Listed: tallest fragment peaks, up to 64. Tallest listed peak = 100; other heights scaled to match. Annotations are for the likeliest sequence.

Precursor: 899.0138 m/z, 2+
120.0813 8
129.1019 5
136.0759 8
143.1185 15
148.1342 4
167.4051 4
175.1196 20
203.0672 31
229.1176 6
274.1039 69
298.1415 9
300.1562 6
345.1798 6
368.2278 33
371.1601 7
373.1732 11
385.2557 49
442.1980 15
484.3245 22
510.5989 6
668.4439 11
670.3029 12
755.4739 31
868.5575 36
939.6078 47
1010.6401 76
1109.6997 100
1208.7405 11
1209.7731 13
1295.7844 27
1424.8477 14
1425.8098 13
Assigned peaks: {"y1 +R": 175.12, "y3 +PI": 385.26, "y4 +V": 484.32, "y6 +AI": 668.44, "y7 +S": 755.47, "y8 +L": 868.56, "y9 +A": 939.61, "y10 +A": 1010.64, "y11 +V": 1109.70, "y13 +SV": 1295.78, "y14 +E": 1424.85, "b2 +SD": 203.07, "b3 +A": 274.10, "b4 +V": 373.17, "y3-NH3": 368.23, "b7-H2O": 670.30, "a4": 345.18, "int. VE": 229.12, "int. AVE": 300.16}
Proposed peptide: SDAVESVVAALSAIVPIR
Probability correct: 99%
Monoisotopic mass: 1796.0044 Da; Error: +4.8 ppm; Share of listed intensity explained: 84%; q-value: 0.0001; From protein: Cytidylate kinase (cmk, A0AA87NSD3); Position in protein: 95-112; Order not shown by the fragments: S1-D2, S6-V7, A13-I14, P16-I17

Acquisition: Sample details: organism: Treponema sp. T19; material: cell pellet. Digestion was done with trypsin. Tandem mass spectra were obtained on Q Exactive.